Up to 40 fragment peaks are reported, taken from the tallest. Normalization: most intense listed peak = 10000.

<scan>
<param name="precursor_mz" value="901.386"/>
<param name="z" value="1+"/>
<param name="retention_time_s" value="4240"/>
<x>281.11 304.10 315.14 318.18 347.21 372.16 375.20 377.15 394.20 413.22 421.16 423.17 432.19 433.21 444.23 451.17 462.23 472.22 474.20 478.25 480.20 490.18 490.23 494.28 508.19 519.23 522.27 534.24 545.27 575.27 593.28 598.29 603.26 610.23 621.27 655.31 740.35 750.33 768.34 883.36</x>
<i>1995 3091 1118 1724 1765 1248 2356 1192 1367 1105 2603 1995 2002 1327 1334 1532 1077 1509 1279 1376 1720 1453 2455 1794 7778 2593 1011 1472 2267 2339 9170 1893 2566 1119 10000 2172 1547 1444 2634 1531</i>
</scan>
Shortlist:
1) DMGFGLFD: 99%
Calculated mass: 900.3688 Da
Share of listed intensity explained: 64%
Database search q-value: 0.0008
Ions assigned: [(621.27, "b6"), (593.28, "a6"), (508.19, "b5"), (304.10, "b3"), (768.34, "b7"), (603.26, "b6-H2O"), (375.20, "int GFGL"), (655.31, "y6"), (281.11, "y2"), (423.17, "a4"), (598.29, "y5"), (318.18, "int FGL"), (480.20, "a5"), (740.35, "a7"), (451.17, "b4"), (883.36, "precursor-H2O"), (490.18, "b5-H2O"), (750.33, "b7-H2O"), (394.20, "y3"), (433.21, "y4-H2O")]

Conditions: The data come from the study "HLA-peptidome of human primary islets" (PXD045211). Biological source: Homo sapiens. Sample details: material: pancreatic islets; clinical group: non-diabetic donor; treatment: none (untreated); extract: HLA class I-bound peptides (W6/32 immunoprecipitation). Keep in mind that nobody digested this sample with a protease before measuring it. What were the spectra measured on? timsTOF SCP.